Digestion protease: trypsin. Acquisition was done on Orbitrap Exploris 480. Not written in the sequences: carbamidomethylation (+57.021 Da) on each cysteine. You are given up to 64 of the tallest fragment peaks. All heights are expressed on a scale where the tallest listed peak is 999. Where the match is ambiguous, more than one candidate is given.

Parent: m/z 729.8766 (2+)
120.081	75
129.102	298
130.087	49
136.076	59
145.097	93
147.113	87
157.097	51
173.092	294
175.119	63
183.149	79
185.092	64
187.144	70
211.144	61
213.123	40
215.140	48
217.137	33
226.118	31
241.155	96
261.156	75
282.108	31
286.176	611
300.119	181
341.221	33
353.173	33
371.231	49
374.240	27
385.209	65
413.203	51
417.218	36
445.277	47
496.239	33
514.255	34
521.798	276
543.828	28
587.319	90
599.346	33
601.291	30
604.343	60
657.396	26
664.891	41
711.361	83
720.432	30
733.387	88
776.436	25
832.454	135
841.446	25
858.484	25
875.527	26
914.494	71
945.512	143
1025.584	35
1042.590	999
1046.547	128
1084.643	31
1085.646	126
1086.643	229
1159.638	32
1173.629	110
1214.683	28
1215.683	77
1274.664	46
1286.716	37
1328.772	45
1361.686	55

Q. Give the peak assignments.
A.
ion	m/z
y1 +K	147.113
y2 +N	261.156
y3 +L	374.240
y4 +A	445.277
y9	945.512
y10 +T	1046.547
y11 +L	1159.638
y12 +D	1274.664
y13 +S	1361.686
b2 +PS	185.092
b3 +D	300.119
b4 +L	413.203
b5 +T	514.255
b6 +S	601.291
y1-H2O	129.102
y1-NH3	130.087
y8-NH3	841.446
b3-H2O	282.108
b5-H2O	496.239
a2	157.097
a4	385.209

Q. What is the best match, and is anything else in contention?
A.
  PSDLTSQGLDALNK - high

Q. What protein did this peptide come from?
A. Catechol-O-methyltransferase domain containing 1 (comtd1, A0A8C4GUG2), residues 207 to 220.

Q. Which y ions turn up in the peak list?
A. y1, y2, y3, y4, y9, y10, y11, y12 and y13.

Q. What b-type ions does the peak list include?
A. b2, b3, b4, b5 and b6.

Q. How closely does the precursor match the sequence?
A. Calculated m/z 729.8754 implies an error of +1.7 ppm.